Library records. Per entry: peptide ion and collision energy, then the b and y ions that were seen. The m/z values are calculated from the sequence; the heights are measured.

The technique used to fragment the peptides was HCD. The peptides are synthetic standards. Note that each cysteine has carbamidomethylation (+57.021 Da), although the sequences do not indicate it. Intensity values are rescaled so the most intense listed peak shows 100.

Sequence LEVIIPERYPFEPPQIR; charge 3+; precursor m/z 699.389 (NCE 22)
[764.8990, 100] "y12^2"
[821.4410, 34] "y13^2"
[877.9830, 28] "y14^2"
[243.1339, 25] "b2"
[927.5173, 24] "y15^2"
[455.2864, 22] "b4"
[342.2024, 20] "b3"
[568.3705, 12] "b5"
[610.3671, 4] "y5"
[305.6872, 2] "y5^2"
[992.0386, 2] "y16^2"
[492.2691, 1] "y8^2"

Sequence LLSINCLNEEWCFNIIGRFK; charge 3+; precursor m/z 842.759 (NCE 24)
[1150.5511, 100] "y18^2"
[1050.4932, 67] "y16^2"
[227.1754, 53] "b2"
[314.2074, 27] "b3"
[993.4717, 22] "y15^2"
[913.4564, 20] "y14^2"
[1107.0352, 18] "y17^2"
[856.9143, 16] "y13^2"
[507.3038, 7] "y4"
[620.3879, 7] "y5"
[541.3344, 4] "b5"
[799.8928, 4] "y12^2"
[1207.0933, 4] "y19^2"
[427.2915, 2] "b4"
[577.8106, 2] "y9^2"
[670.8502, 2] "y10^2"
[735.3715, 2] "y11^2"
[847.5148, 2] "y7"
[1154.6139, 2] "y9"

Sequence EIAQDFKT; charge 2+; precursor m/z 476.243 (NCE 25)
[709.3515, 100] "y6"
[510.2558, 67] "y4"
[355.1794, 45] "y6^2"
[248.1605, 42] "y2"
[120.0655, 36] "y1"
[395.2289, 33] "y3"
[243.1339, 32] "b2"
[638.3144, 31] "y5"
[319.6609, 18] "y5^2"
[411.7214, 5] "y7^2"
[314.1711, 3] "b3"
[557.2566, 3] "b5"
[704.3250, 2] "b6"
[822.4356, 2] "y7"
[416.7136, 1] "b7^2"
[442.2296, 1] "b4"

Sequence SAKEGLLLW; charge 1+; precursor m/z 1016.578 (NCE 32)
[699.4036, 100] "b7"
[812.4876, 66] "b8"
[586.3195, 64] "b6"
[416.2140, 36] "b4"
[473.2354, 20] "b5"
[858.5084, 17] "y7"
[287.1714, 12] "b3"
[318.1812, 10] "y2"
[205.0972, 9] "y1"

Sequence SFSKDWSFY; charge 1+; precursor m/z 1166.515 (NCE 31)
[565.2617, 100] "b5"
[751.3409, 35] "b6"
[235.1077, 28] "b2"
[838.3730, 19] "b7"
[450.2347, 13] "b4"
[845.3828, 13] "y6"
[322.1397, 12] "b3"
[932.4149, 11] "y7"
[985.4414, 10] "b8"
[329.1496, 8] "y2"
[182.0812, 2] "y1"
[416.1816, 2] "y3"

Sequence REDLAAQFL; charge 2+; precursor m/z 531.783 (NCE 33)
[784.3948, 100] "b7"
[585.2991, 48] "b5"
[656.3362, 41] "b6"
[279.1703, 29] "y2"
[132.1019, 14] "y1"
[514.2620, 12] "b4"
[931.4632, 11] "b8"
[401.1779, 9] "b3"
[328.6718, 8] "b6^2"
[293.1532, 4] "b5^2"
[466.2352, 2] "b8^2"

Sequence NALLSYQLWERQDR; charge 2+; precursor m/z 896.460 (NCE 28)
[175.1190, 100] "y1"
[299.1714, 51] "b3"
[1617.8020, 50] "b13"
[574.3056, 26] "y4"
[186.0873, 19] "b2"
[412.2554, 11] "b4"
[803.9205, 9] "y12^2"
[903.4935, 8] "b8"
[418.2045, 7] "y3"
[499.2875, 6] "b5"
[647.3204, 6] "y9^2"
[690.8364, 6] "y10^2"
[839.4390, 6] "y13^2"
[790.4094, 5] "b7"
[1218.6154, 5] "b10"
[290.1459, 4] "y2"
[747.3784, 4] "y11^2"
[1374.7164, 4] "b11"
[1380.6655, 4] "y10"
[565.7887, 2] "y8^2"
[662.3508, 2] "b6"
[809.4046, 2] "b13^2"
[1002.5115, 2] "y7"
[1089.5728, 2] "b9"
[1130.5702, 2] "y8"
[1502.7750, 2] "b12"
[501.7594, 1] "y7^2"
[703.3482, 1] "y5"

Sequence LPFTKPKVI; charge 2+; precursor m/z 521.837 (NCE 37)
[456.3181, 100] "y4"
[465.2946, 98] "y8^2"
[832.5291, 69] "y7"
[685.4607, 53] "y6"
[211.1441, 30] "b2"
[231.1703, 25] "y2"
[132.1019, 22] "y1"
[584.4130, 22] "y5"
[929.5818, 22] "y8"
[684.4079, 10] "b6"
[359.2653, 9] "y3"
[416.7682, 9] "y7^2"
[587.3552, 6] "b5"
[343.2340, 5] "y6^2"
[358.2125, 5] "b3"
[459.2602, 5] "b4"
[911.5713, 4] "b8"
[406.7551, 2] "b7^2"